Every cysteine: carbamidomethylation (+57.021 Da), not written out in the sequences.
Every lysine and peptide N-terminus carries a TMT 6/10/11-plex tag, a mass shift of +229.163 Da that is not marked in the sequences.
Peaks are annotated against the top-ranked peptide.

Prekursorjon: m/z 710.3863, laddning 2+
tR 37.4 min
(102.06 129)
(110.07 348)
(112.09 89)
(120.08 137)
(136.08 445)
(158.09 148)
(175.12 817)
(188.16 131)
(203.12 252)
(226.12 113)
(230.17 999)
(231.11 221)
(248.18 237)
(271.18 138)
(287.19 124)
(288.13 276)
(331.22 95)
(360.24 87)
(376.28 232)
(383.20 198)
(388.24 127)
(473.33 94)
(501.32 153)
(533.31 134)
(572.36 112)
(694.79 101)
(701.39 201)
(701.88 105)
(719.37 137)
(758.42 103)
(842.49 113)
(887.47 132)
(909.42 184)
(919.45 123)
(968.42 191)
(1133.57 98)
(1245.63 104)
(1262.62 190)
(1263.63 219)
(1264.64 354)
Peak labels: 175.12 y1, 533.31 y5, 719.37 y7, 919.45 y9, 1133.57 y11, 287.19 b1, 388.24 b2, 501.32 b3, 572.36 b4, 758.42 b6, 887.47 b7, 1245.63 b11, 158.09 y1-NH3, 271.18 y2-NH3, 360.24 a2, 473.33 a3, 701.88 prec-NH3++, 102.06 imm. E, 112.09 imm. R-NH3, 230.17 intact tag
Possible peptides: {"GTLAEGESSALR": 0.99}
Modified residues: only the fixed ones
Calculated mass: 1418.7568 Da
Protein match: ADP-ribosylation factor 6 (LOC100704859, A0A669CNP2)
Residues: 352-363
Organism: Oreochromis niloticus
Precursor neutral mass: 1418.758 Da

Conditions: This one is from Oreochromis niloticus niloticus. Conditions of this sample: fraction: 5. The enzyme used for digestion was trypsin. Instrument: Q Exactive; fragmentation: HCD.